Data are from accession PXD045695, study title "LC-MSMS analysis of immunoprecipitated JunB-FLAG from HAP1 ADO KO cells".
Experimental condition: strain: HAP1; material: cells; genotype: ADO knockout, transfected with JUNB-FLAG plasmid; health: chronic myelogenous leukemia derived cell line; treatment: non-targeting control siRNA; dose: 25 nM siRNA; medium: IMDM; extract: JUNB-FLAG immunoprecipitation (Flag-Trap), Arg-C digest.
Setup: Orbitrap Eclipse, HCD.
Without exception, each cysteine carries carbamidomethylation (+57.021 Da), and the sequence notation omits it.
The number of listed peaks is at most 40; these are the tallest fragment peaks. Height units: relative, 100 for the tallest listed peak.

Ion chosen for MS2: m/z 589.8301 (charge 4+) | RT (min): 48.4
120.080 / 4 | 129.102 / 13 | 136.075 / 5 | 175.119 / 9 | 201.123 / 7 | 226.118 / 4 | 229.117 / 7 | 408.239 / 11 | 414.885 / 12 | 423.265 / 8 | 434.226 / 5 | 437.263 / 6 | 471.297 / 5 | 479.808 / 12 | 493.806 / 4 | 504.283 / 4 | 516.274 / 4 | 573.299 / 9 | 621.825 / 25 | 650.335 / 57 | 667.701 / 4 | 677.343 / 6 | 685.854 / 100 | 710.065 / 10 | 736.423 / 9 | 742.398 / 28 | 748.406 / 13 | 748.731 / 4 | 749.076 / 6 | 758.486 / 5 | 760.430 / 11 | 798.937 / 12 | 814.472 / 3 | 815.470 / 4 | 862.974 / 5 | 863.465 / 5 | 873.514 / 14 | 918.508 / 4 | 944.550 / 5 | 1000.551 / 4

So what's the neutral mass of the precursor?
(m/z − 1.00728) × 4 = 2355.291 Da.

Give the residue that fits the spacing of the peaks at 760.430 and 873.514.
Between the peaks lies a gap of 113.084, matching leucine or isoleucine (L/I), for which the residue mass is 113.084.

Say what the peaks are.
| m/z | ion |
|---|---|
| 175.119 | y(1) |
| 815.470 | y(6) |
| 408.239 | y(6)²⁺ |
| 516.274 | y(8)²⁺ |
| 573.299 | y(9)²⁺ |
| 621.825 | y(10)²⁺ |
| 414.885 | y(10)³⁺ |
| 650.335 | y(11)²⁺ |
| 685.854 | y(12)²⁺ |
| 742.398 | y(13)²⁺ |
| 798.937 | y(14)²⁺ |
| 862.974 | y(15)²⁺ |
| 1000.551 | y(17)²⁺ |
| 710.065 | y(18)³⁺ |
| 748.406 | y(19)³⁺ |
| 229.117 | b(2) |
| 504.283 | b(4) |
| 760.430 | b(6) |
| 873.514 | b(7) |
| 437.263 | b(7)²⁺ |
| 493.806 | b(8)²⁺ |
| 677.343 | y(12)-NH3²⁺ |
| 918.508 | y(16)-NH3²⁺ |
| 201.123 | a(2) |
| 226.118 | int. AGP |
| 120.080 | imm F |

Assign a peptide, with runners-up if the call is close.
LDKFKQLLAGPNTDLEELRR (99%)